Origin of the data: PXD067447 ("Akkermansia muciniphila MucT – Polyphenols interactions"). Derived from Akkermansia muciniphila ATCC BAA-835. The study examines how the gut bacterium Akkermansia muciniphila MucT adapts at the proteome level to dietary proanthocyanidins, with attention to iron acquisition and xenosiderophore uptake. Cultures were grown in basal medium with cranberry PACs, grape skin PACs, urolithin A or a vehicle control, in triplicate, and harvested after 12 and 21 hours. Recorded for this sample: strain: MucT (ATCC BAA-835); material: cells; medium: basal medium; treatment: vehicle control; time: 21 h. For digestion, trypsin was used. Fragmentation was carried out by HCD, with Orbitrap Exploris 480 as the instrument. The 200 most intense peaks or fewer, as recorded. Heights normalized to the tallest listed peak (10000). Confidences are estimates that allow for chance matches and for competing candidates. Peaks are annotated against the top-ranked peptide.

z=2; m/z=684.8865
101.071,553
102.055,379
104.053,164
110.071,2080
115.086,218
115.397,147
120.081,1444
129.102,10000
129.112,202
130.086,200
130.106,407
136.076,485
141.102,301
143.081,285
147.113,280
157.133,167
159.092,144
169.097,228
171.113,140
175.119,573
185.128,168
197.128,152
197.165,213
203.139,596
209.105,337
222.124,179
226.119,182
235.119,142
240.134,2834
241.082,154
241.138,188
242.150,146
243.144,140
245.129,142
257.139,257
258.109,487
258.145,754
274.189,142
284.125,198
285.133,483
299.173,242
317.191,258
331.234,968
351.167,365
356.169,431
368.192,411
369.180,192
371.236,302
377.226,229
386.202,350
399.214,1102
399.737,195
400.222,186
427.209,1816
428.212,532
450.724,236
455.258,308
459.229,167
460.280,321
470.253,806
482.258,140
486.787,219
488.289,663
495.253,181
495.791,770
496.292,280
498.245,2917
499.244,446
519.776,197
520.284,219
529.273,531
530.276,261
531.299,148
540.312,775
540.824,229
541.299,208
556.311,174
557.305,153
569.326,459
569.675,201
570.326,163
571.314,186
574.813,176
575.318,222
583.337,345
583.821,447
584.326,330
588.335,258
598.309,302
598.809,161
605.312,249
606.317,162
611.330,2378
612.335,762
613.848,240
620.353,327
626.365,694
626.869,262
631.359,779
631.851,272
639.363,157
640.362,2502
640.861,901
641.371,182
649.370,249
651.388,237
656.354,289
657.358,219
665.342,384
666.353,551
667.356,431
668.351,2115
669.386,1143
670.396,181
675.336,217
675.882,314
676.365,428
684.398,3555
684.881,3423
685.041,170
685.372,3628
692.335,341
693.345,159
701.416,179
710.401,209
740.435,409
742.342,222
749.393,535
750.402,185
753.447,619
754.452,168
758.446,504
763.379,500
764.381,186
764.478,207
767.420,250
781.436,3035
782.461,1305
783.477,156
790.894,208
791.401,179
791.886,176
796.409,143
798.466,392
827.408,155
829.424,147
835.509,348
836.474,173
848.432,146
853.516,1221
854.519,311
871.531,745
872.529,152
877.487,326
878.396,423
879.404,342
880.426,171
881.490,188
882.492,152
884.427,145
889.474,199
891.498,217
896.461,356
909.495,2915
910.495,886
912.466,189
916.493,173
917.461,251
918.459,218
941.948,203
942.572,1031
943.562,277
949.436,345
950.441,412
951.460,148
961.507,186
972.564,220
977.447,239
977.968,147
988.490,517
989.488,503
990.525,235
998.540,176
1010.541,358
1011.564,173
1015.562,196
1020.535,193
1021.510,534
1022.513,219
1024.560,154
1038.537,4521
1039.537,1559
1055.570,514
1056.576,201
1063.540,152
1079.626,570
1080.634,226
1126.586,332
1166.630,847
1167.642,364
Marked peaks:
  203.139 y2 +IA
  331.234 y3 +K
  460.280 y4 +E
  588.335 y5 +Q
  701.416 y6 +L
  758.446 y7 +G
  871.531 y8 +L
  1079.626 y10 +HA
  540.312 y10^2
  613.848 y11^2 +F
  649.370 y12^2 +A
  143.081 b2 +AA
  427.209 b4 +FH
  498.245 b5 +A
  611.330 b6 +L
  668.351 b7 +G
  781.436 b8 +L
  909.495 b9 +Q
  1038.537 b10 +E
  519.776 b10^2
  1166.630 b11 +K
  583.821 b11^2
  640.362 b12^2 +I
  185.128 y2-H2O
  571.314 y5-NH3
  740.435 y7-H2O
  853.516 y8-H2O
  1020.535 b10-H2O
  1021.510 b10-NH3
  574.813 b11-H2O^2
  631.359 b12-H2O^2
  631.851 b12-NH3^2
  115.086 a2
  399.214 a4
  470.253 a5
  583.337 a6
  1010.541 a10
  675.882 prec-H2O^2
  684.881 prec^2
  171.113 int(LG)
  209.105 int(HA)
  240.134 int(EK-H2O)
  242.150 int(LQ)
  257.139 int(FH-CO)
  258.109 int(QE)
  258.145 int(EK)
  285.133 int(FH)
  299.173 int(GLQ)
  356.169 int(AFH)
  368.192 int(QEK-H2O)
  386.202 int(QEK)
  428.212 int(GLQE)
  101.071 immonium Q
  102.055 immonium E
  110.071 immonium H
  120.081 immonium F
  241.138 int(EK-H2O)+i
  499.244 b5+i
  575.318 b11-H2O^2+i
  584.326 b11^2+i
  612.335 b6+i
  640.861 b12^2+i
  854.519 y8-H2O+i
  872.529 y8+i
  910.495 b9+i
  1022.513 b10-NH3+i
  1039.537 b10+i
  1080.634 y10+i
  1167.642 b11+i
Best match: AAFHALGLQEKIA
Est. probability: 0.99
Monoisotopic mass: 1367.7561 Da | Intensity explained: 52% | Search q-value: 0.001 | Protein match: ADP-L-glycero-D-manno-heptose-6-epimerase (hldD, B2UQ57) | Species: Akkermansia muciniphila | Precursor neutral mass: 1367.758 Da | Specificity: one end was not made by the enzyme | Stretches of unproven order: none